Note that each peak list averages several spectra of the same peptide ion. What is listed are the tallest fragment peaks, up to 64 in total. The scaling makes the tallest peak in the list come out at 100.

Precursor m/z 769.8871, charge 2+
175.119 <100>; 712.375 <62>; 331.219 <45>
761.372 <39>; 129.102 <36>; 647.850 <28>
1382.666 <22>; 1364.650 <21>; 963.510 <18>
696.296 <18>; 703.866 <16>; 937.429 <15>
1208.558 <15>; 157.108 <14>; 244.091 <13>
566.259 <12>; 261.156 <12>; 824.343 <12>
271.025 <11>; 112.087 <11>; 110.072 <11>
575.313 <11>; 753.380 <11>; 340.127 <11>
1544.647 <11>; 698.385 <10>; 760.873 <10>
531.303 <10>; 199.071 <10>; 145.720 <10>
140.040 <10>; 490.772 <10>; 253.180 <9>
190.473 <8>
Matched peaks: 110.072 (imm H) | 112.087 (imm R-NH3) | 157.108 (y1-H2O+) | 175.119 (y1+) | 331.219 (y2+) | 490.772 (y8++) | 531.303 (y4+) | 575.313 (y10-NH3++) | 647.850 (y11++) | 696.296 (b6+) | 698.385 (y6-NH3+) | 703.866 (y12-NH3++) | 712.375 (y12++) | 760.873 (p-H2O++) | 761.372 (p-NH3++) | 824.343 (b7+) | 937.429 (b8+) | 963.510 (y8-NH3+) | 1208.558 (b11+) | 1364.650 (b12+)
Proposed peptide: DEQSVHQIAAERR 99%
Elemental formula: C62H103N23O23 | Calculated monoisotopic mass: 1537.7597 Da | Bond coverage: 9 of 12 | Taxon: Escherichia coli | Stretches of unproven order: Q3-V5, A10-E11

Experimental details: The sample derives from Escherichia coli. Fragmentation by HCD.